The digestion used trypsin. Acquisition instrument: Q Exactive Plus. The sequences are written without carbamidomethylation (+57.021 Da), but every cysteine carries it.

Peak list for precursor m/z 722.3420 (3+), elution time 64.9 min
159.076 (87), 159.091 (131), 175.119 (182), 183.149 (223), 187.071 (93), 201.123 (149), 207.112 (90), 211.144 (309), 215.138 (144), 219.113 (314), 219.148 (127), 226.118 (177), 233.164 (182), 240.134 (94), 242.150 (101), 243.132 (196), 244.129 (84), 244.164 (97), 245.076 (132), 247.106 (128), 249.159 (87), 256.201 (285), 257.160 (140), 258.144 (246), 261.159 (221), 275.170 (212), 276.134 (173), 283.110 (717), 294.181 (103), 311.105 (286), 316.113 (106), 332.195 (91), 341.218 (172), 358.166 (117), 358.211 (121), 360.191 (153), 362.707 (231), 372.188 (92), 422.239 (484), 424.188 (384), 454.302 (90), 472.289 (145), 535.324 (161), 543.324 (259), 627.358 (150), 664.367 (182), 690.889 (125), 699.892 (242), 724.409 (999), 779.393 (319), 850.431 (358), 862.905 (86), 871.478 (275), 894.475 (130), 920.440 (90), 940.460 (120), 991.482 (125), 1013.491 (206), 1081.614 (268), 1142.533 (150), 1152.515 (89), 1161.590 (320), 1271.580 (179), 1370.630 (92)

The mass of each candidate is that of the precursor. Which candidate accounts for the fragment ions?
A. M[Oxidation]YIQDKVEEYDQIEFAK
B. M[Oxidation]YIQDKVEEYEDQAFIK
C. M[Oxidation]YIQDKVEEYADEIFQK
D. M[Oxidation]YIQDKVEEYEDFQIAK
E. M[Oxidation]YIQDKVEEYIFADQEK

Candidate C: M[Oxidation]YIQDKVEEYADEIFQK. Matching b and y ions: 8 for A, 8 for B, 13 for C, 8 for D and 8 for E.

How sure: very strong, 99%
Fragment annotation:
- a2, 283.110
- y3, 422.239
- b3, 424.188
- y7, 850.431
- y6, 779.393
- b2, 311.105
- y2-NH3, 258.144
- y2, 275.170
- y8, 1013.491
- y5, 664.367
- y10, 1271.580
- y4, 535.324
- b3-CH4SO, 360.191
- y9, 1142.533
- y2-H2O, 257.160
- b2-CH4SO, 247.106
- internal ADE, 316.113
- internal QDK, 372.188
- y11, 1370.630
- b9, 1152.515
- y14-NH3^2+, 862.905